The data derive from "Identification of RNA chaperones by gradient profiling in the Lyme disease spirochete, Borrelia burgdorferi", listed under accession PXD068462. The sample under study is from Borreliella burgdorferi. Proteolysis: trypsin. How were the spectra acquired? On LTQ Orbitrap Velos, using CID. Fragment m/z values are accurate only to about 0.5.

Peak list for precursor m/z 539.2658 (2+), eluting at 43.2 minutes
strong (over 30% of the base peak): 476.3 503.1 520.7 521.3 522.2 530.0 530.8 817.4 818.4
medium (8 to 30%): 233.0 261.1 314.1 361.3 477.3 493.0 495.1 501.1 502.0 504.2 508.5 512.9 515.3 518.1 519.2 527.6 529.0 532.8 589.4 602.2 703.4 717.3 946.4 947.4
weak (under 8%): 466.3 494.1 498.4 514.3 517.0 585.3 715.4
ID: MENNIDTLK, very high, 99%
Chemical formula: C44H76N12O17S
Bond coverage: 6 of 8
Protein: C4-type zinc ribbon domain-containing protein (BB_0713, O51655)
Stretches of unproven order: T7-K9
Marked peaks: {"a2": 233.0, "b2": 261.1, "y3": 361.3, "y4": 476.3, "y4 iso1": 477.3, "prec-H2O++": 530.0, "b5-NH3": 585.3, "y5": 589.4, "b5": 602.2, "y6": 703.4, "b6": 717.3, "y7": 817.4, "y8": 946.4, "y8 iso1": 947.4}